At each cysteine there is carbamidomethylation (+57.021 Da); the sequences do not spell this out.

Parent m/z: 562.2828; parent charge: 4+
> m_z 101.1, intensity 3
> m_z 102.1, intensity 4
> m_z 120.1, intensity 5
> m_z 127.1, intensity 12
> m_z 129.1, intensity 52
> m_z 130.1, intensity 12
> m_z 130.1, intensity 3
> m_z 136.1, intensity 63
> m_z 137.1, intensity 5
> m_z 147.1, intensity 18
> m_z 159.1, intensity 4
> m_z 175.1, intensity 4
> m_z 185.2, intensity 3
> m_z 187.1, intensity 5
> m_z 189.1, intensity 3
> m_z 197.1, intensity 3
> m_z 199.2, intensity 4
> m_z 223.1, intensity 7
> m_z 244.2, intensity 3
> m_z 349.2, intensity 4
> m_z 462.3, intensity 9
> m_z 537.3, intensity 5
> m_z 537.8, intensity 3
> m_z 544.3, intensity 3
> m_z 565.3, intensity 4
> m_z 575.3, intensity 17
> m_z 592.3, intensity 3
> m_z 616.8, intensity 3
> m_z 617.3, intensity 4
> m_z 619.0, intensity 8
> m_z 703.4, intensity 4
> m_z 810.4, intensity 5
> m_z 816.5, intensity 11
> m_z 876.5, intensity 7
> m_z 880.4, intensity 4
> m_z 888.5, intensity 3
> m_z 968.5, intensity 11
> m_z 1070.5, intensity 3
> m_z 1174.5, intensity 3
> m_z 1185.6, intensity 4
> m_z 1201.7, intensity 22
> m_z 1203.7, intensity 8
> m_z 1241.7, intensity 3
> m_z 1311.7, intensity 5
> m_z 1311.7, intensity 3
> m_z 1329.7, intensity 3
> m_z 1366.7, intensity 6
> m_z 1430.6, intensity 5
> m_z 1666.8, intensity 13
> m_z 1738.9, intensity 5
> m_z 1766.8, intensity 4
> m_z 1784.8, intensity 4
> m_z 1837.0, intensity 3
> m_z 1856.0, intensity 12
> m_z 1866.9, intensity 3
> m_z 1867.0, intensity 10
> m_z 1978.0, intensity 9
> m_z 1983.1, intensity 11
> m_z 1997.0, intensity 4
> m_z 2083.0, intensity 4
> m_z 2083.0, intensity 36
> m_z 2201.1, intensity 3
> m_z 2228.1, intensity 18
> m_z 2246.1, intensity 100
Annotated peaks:
147.1: y1
537.8: y8++
1430.6: y11
1784.8: y14
349.2: b3
462.3: b4
575.3: b5
703.4: b6
816.5: b7
129.1: y1-H2O
1766.8: y14-H2O
185.2: b2-NH3
2083.0: b17-NH3
120.1: immonium F
136.1: immonium Y
Candidate sequences:
  NSFILQIVPCQYM(ox)LQTM(ox)K (confidence 90%)
Molecular formula: C99H160N24O29S3
Theoretical neutral mass: 2245.0945 Da
Precursor error: +3.4 ppm
Share of listed intensity explained: 33%
Protein match: Mediator of RNA polymerase II transcription subunit 13-like (MED13L, Q71F56)
Organism: Homo sapiens

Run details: The biological source of the sample is Homo sapiens. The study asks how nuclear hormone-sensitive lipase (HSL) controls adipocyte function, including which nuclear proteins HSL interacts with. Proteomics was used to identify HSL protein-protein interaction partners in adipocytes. Digestion protease: trypsin. Instrument | Q Exactive. Expect fragment mass errors of up to 0.5 m/z.